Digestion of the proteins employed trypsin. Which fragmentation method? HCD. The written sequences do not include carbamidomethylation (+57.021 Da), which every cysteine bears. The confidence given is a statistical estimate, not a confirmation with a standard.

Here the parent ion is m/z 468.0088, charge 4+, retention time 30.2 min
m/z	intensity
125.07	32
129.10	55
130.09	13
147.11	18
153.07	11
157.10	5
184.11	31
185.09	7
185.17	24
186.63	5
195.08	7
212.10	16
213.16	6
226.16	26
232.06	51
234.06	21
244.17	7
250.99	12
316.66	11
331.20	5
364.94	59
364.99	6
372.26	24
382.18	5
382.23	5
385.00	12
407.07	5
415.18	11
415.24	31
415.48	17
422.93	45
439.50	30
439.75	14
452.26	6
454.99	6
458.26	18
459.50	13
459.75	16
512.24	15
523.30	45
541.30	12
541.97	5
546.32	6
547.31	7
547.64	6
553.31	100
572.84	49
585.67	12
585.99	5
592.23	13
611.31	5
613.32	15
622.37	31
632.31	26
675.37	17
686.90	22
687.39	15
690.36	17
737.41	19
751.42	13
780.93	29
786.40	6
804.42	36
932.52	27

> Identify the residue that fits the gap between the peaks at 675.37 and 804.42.
The two peaks differ by 129.05; this matches glutamate (E), residue mass 129.04.

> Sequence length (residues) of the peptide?
17 amino acid residues.

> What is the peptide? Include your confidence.
NPPSTEVVIKEESSPKK
Probability: 99%

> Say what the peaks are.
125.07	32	?
129.10	55	y1-H2O
130.09	13	y1-NH3
147.11	18	y1
153.07	11	?
157.10	5	internal PS-CO
184.11	31	a2
185.09	7	internal PS
185.17	24	internal VI-CO
186.63	5	y3(2+)
195.08	7	b2-NH3
212.10	16	b2
213.16	6	internal VI
226.16	26	internal PK
232.06	51	?
234.06	21	?
244.17	7	?
250.99	12	?
316.66	11	?
331.20	5	?
364.94	59	?
364.99	6	?
372.26	24	y3
382.18	5	?
382.23	5	y10(3+)
385.00	12	?
407.07	5	?
415.18	11	internal PSTE
415.24	31	y15(4+)
415.48	17	y15(4+)+i
422.93	45	?
439.50	30	y16(4+)
439.75	14	y16(4+)+i
452.26	6	?
454.99	6	?
458.26	18	?
459.50	13	?
459.75	16	?
512.24	15	internal PPSTE
523.30	45	y9(2+)
541.30	12	?
541.97	5	?
546.32	6	y5
547.31	7	?
547.64	6	?
553.31	100	y15(3+)
572.84	49	y10(2+)
585.67	12	y16(3+)
585.99	5	?
592.23	13	?
611.31	5	internal PPSTEV
613.32	15	internal PSTEVV
622.37	31	y11(2+)
632.31	26	?
675.37	17	y6
686.90	22	y12(2+)
687.39	15	?
690.36	17	?
737.41	19	y13(2+)
751.42	13	?
780.93	29	y14(2+)
786.40	6	y7-H2O
804.42	36	y7
932.52	27	y8